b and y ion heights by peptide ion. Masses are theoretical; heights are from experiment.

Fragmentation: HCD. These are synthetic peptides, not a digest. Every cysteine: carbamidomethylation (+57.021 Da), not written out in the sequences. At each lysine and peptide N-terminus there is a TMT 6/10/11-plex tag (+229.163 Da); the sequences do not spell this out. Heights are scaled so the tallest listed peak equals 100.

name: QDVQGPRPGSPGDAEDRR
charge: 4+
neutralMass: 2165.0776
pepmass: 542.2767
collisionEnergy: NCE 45
peak_list:
- {mass: 166.114, rel: 79, annotation: "y2²⁺"}
- {mass: 175.119, rel: 99, annotation: "y1"}
- {mass: 223.627, rel: 31, annotation: "y3²⁺"}
- {mass: 323.667, rel: 45, annotation: "y5²⁺"}
- {mass: 331.220, rel: 16, annotation: "y2"}
- {mass: 358.229, rel: 25, annotation: "b1"}
- {mass: 381.180, rel: 3, annotation: "y6²⁺"}
- {mass: 458.218, rel: 9, annotation: "y8²⁺"}
- {mass: 473.256, rel: 100, annotation: "b2"}
- {mass: 501.734, rel: 4, annotation: "y9²⁺"}
- {mass: 505.783, rel: 9, annotation: "b7²⁺"}
- {mass: 530.244, rel: 4, annotation: "y10²⁺"}
- {mass: 572.324, rel: 28, annotation: "b3"}
- {mass: 578.771, rel: 8, annotation: "y11²⁺"}
- {mass: 582.820, rel: 5, annotation: "b9²⁺"}
- {mass: 626.336, rel: 13, annotation: "b10²⁺"}
- {mass: 646.327, rel: 5, annotation: "y5"}
- {mass: 700.383, rel: 20, annotation: "b4"}
- {mass: 703.373, rel: 5, annotation: "b12²⁺"}
- {mass: 757.404, rel: 10, annotation: "b5"}
- {mass: 760.886, rel: 11, annotation: "b13²⁺"}

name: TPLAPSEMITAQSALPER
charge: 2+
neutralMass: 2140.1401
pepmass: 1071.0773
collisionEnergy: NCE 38
peak_list:
- {mass: 175.119, rel: 23, annotation: "y1"}
- {mass: 331.218, rel: 100, annotation: "b1"}
- {mass: 401.214, rel: 20, annotation: "y3"}
- {mass: 428.271, rel: 5, annotation: "b2"}
- {mass: 514.298, rel: 5, annotation: "y4"}
- {mass: 541.355, rel: 42, annotation: "b3"}
- {mass: 585.336, rel: 3, annotation: "y5"}
- {mass: 612.392, rel: 37, annotation: "b4"}
- {mass: 672.367, rel: 5, annotation: "y6"}
- {mass: 796.477, rel: 2, annotation: "b6"}
- {mass: 800.426, rel: 4, annotation: "y7"}
- {mass: 871.463, rel: 9, annotation: "y8"}
- {mass: 925.519, rel: 8, annotation: "b7"}
- {mass: 972.511, rel: 12, annotation: "y9"}
- {mass: 1056.560, rel: 6, annotation: "b8"}
- {mass: 1085.595, rel: 5, annotation: "y10"}
- {mass: 1169.644, rel: 4, annotation: "b9"}
- {mass: 1216.635, rel: 7, annotation: "y11"}
- {mass: 1529.763, rel: 23, annotation: "y14"}
- {mass: 1600.800, rel: 5, annotation: "y15"}
- {mass: 1810.937, rel: 6, annotation: "y17"}

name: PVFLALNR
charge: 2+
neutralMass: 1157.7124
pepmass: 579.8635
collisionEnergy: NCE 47
peak_list:
- {mass: 175.119, rel: 74, annotation: "y1"}
- {mass: 289.162, rel: 13, annotation: "y2"}
- {mass: 327.223, rel: 4, annotation: "b1"}
- {mass: 402.246, rel: 10, annotation: "y3"}
- {mass: 426.291, rel: 57, annotation: "b2"}
- {mass: 473.283, rel: 14, annotation: "y4"}
- {mass: 573.360, rel: 100, annotation: "b3"}
- {mass: 586.367, rel: 11, annotation: "y5"}
- {mass: 686.444, rel: 57, annotation: "b4"}
- {mass: 733.436, rel: 12, annotation: "y6"}
- {mass: 757.481, rel: 31, annotation: "b5"}
- {mass: 832.504, rel: 7, annotation: "y7"}
- {mass: 870.565, rel: 3, annotation: "b6"}

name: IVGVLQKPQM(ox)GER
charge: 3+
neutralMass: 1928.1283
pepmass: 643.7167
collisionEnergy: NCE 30
peak_list:
- {mass: 175.119, rel: 35, annotation: "y1"}
- {mass: 343.254, rel: 31, annotation: "b1"}
- {mass: 361.183, rel: 5, annotation: "y3"}
- {mass: 367.169, rel: 4, annotation: "y6²⁺"}
- {mass: 442.323, rel: 14, annotation: "b2"}
- {mass: 499.344, rel: 6, annotation: "b3"}
- {mass: 545.797, rel: 8, annotation: "y7²⁺"}
- {mass: 598.413, rel: 28, annotation: "b4"}
- {mass: 598.910, rel: 100, annotation: "b7²⁺"}
- {mass: 609.827, rel: 11, annotation: "y8²⁺"}
- {mass: 666.369, rel: 5, annotation: "y9²⁺"}
- {mass: 711.497, rel: 19, annotation: "b5"}
- {mass: 715.903, rel: 5, annotation: "y10²⁺"}
- {mass: 733.330, rel: 19, annotation: "y6"}
- {mass: 744.414, rel: 17, annotation: "y11²⁺"}
- {mass: 784.984, rel: 5, annotation: "b10²⁺"}
- {mass: 793.948, rel: 43, annotation: "y12²⁺"}
- {mass: 839.555, rel: 8, annotation: "b6"}
- {mass: 878.016, rel: 33, annotation: "b12²⁺"}

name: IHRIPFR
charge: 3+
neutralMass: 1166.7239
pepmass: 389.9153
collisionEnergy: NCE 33
peak_list:
- {mass: 175.119, rel: 64, annotation: "y1"}
- {mass: 210.124, rel: 9, annotation: "y3²⁺"}
- {mass: 240.660, rel: 10, annotation: "b2²⁺"}
- {mass: 318.711, rel: 54, annotation: "b3²⁺"}
- {mass: 322.187, rel: 10, annotation: "y2"}
- {mass: 343.254, rel: 25, annotation: "b1"}
- {mass: 344.716, rel: 6, annotation: "y5²⁺"}
- {mass: 375.253, rel: 28, annotation: "b4²⁺"}
- {mass: 413.246, rel: 17, annotation: "y6²⁺"}
- {mass: 419.240, rel: 100, annotation: "y3"}
- {mass: 423.779, rel: 9, annotation: "b5²⁺"}
- {mass: 480.313, rel: 15, annotation: "b2"}
- {mass: 497.313, rel: 28, annotation: "b6²⁺"}
- {mass: 532.324, rel: 36, annotation: "y4"}

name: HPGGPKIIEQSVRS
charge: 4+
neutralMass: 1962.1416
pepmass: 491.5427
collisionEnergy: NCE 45
peak_list:
- {mass: 106.050, rel: 2, annotation: "y1"}
- {mass: 184.118, rel: 4, annotation: "b1²⁺"}
- {mass: 232.645, rel: 4, annotation: "b2²⁺"}
- {mass: 261.155, rel: 13, annotation: "b3²⁺"}
- {mass: 262.151, rel: 5, annotation: "y2"}
- {mass: 289.666, rel: 17, annotation: "b4²⁺"}
- {mass: 344.883, rel: 23, annotation: "b6³⁺"}
- {mass: 361.219, rel: 7, annotation: "y3"}
- {mass: 367.229, rel: 100, annotation: "b1"}
- {mass: 382.578, rel: 2, annotation: "b7³⁺"}
- {mass: 448.251, rel: 10, annotation: "y4"}
- {mass: 516.821, rel: 15, annotation: "b6²⁺"}
- {mass: 521.303, rel: 3, annotation: "b3"}
- {mass: 573.363, rel: 3, annotation: "b7²⁺"}
- {mass: 576.310, rel: 15, annotation: "y5"}
- {mass: 578.325, rel: 19, annotation: "b4"}
- {mass: 644.893, rel: 3, annotation: "y9²⁺"}
- {mass: 693.419, rel: 3, annotation: "y10²⁺"}
- {mass: 694.427, rel: 2, annotation: "b9²⁺"}
- {mass: 705.353, rel: 22, annotation: "y6"}
- {mass: 721.930, rel: 2, annotation: "y11²⁺"}
- {mass: 750.441, rel: 3, annotation: "y12²⁺"}
- {mass: 818.437, rel: 9, annotation: "y7"}
- {mass: 931.521, rel: 2, annotation: "y8"}

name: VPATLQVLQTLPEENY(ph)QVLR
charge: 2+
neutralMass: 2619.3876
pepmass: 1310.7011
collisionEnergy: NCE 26
peak_list:
- {mass: 175.119, rel: 14, annotation: "y1"}
- {mass: 329.239, rel: 100, annotation: "b1"}
- {mass: 497.328, rel: 8, annotation: "b3"}
- {mass: 515.330, rel: 6, annotation: "y4"}
- {mass: 598.376, rel: 8, annotation: "b4"}
- {mass: 711.460, rel: 14, annotation: "b5"}
- {mass: 839.519, rel: 14, annotation: "b6"}
- {mass: 872.403, rel: 10, annotation: "y6"}
- {mass: 938.587, rel: 25, annotation: "b7"}
- {mass: 1001.445, rel: 6, annotation: "y7"}
- {mass: 1051.671, rel: 23, annotation: "b8"}
- {mass: 1146.585, rel: 49, annotation: "y19²⁺"}
- {mass: 1179.730, rel: 19, annotation: "b9"}
- {mass: 1227.541, rel: 79, annotation: "y9"}
- {mass: 1280.778, rel: 19, annotation: "b10"}
- {mass: 1340.625, rel: 20, annotation: "y10"}
- {mass: 1393.862, rel: 36, annotation: "b11"}
- {mass: 1441.672, rel: 18, annotation: "y11"}
- {mass: 1569.731, rel: 6, annotation: "y12"}
- {mass: 1682.815, rel: 14, annotation: "y13"}
- {mass: 1781.883, rel: 6, annotation: "y14"}

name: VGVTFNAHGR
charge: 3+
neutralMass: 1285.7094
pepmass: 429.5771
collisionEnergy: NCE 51
peak_list:
- {mass: 175.119, rel: 22, annotation: "y1"}
- {mass: 185.103, rel: 8, annotation: "y3²⁺"}
- {mass: 232.140, rel: 25, annotation: "y2"}
- {mass: 329.239, rel: 38, annotation: "b1"}
- {mass: 369.199, rel: 8, annotation: "y3"}
- {mass: 386.260, rel: 100, annotation: "b2"}
- {mass: 440.236, rel: 7, annotation: "y4"}
- {mass: 485.328, rel: 29, annotation: "b3"}
- {mass: 554.279, rel: 4, annotation: "y5"}
- {mass: 586.376, rel: 7, annotation: "b4"}

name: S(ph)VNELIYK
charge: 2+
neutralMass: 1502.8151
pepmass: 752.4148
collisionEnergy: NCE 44
peak_list:
- {mass: 376.276, rel: 82, annotation: "y1"}
- {mass: 397.169, rel: 22, annotation: "b1"}
- {mass: 539.339, rel: 100, annotation: "y2"}
- {mass: 610.280, rel: 4, annotation: "b3"}
- {mass: 652.423, rel: 42, annotation: "y3"}
- {mass: 739.323, rel: 8, annotation: "b4"}
- {mass: 765.507, rel: 19, annotation: "y4"}
- {mass: 852.407, rel: 3, annotation: "b5"}
- {mass: 894.550, rel: 5, annotation: "y5"}
- {mass: 1008.593, rel: 8, annotation: "y6"}
- {mass: 1107.661, rel: 3, annotation: "y7"}